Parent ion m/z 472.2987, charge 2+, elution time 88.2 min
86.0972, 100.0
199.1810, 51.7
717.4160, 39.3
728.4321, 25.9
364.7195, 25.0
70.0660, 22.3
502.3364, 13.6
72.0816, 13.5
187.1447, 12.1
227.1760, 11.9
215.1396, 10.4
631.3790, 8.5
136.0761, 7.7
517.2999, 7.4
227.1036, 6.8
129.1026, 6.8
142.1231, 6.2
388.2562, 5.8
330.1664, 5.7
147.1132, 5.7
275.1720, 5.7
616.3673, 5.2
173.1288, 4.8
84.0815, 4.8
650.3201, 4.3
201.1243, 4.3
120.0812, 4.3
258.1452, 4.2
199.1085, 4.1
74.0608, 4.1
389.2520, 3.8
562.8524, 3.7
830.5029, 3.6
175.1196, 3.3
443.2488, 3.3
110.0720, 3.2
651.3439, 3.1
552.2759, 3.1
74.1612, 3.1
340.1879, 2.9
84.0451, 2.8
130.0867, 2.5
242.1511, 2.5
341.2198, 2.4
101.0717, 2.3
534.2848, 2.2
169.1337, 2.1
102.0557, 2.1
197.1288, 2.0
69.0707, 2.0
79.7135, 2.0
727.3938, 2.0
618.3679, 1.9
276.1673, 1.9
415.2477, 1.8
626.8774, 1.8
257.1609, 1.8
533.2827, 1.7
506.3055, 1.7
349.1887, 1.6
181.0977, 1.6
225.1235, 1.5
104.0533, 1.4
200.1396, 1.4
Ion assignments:
  147.1132 y1
  275.1720 y2
  388.2562 y3
  517.2999 y4
  616.3673 y5
  717.4160 y6
  830.5029 y7
  227.1760 b2
  129.1026 y1-H2O
  130.0867 y1-NH3
  257.1609 y2-H2O
  258.1452 y2-NH3
  199.1810 a2
  173.1288 internal-TV-CO
  187.1447 internal-IT-CO
  197.1288 internal-IT-H2O
  201.1243 internal-TV
  215.1396 internal-IT
  242.1511 internal-LQ
  330.1664 internal-TVE
  443.2488 internal-ITVE
  72.0816 immonium V
  74.0608 immonium T
  84.0451 immonium E-H2O
  84.0815 immonium K-NH3
  86.0972 immonium L/I
  101.0717 immonium Q
  102.0557 immonium E
Plausible peptides: {"LITVELQK": "99%"}
Mods: none | Molecular formula: C43H78N10O13 | Precursor mass error: +8.3 ppm | Share of listed intensity explained: 64% | Backbone bonds with an ion: 7 of 7 | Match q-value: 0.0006 | From protein: Synaptonemal complex protein 1 (Sycp1, Q62209) | Position in protein: 404-411 | Taxon: Mus musculus | Neutral mass: 942.583 Da
Looks chimeric with: VSHIDVITAEMAK, charge 3, m/z 471.92; its peaks: y3 349.1887, b5 552.2759, y6 650.3201, b6 651.3439

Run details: The sample was sourced from Mus musculus. Proteolytic enzyme: trypsin. Tandem mass spectra were obtained on Q Exactive Plus by means of HCD fragmentation.